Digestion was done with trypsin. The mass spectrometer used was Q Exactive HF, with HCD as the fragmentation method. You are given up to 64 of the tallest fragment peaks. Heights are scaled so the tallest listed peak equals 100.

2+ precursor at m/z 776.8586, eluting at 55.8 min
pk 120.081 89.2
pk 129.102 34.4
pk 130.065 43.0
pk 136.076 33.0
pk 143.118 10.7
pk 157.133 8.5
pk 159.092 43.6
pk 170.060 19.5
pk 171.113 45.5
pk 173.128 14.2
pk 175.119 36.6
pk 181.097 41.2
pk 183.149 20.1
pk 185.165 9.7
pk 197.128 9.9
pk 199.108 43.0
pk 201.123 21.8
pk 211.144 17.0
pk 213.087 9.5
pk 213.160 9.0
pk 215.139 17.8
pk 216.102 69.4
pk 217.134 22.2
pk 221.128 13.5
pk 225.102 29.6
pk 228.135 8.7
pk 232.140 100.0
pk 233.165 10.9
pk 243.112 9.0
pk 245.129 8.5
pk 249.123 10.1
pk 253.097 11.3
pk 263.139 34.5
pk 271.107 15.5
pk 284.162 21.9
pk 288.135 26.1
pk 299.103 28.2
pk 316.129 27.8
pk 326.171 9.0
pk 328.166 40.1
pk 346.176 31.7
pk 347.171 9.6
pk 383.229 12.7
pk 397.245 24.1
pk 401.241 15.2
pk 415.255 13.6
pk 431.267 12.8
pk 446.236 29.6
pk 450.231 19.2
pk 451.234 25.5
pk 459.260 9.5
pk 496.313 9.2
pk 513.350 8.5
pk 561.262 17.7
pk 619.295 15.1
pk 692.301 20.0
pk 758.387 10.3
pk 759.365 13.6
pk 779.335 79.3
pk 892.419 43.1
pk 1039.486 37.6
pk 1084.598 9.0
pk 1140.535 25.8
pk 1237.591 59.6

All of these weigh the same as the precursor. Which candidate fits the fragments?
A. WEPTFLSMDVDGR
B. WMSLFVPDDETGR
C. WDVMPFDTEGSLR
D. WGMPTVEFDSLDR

A, sequence WEPTFLSMDVDGR.

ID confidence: confident
Ion assignments: Imm-F 120.081, Imm-W 159.092, int(PT-CO) 171.113, int(LS-CO) 173.128, y_1 175.119, int(PT-H2O) 181.097, int(PT) 199.108, int(LS) 201.123, int(TF-CO) 221.128, y_2 232.140, int(TF) 249.123, a_2 288.135, b_2 316.129, int(PTF-H2O) 328.166, int(PTF) 346.176, y_3 347.171, y_4 446.236, int(PTFL) 459.260, y_5 561.262, y_11^2+ 619.295, y_6 692.301, y_7 779.335, y_8 892.419, y_9 1039.486, y_10 1140.535, y_11 1237.591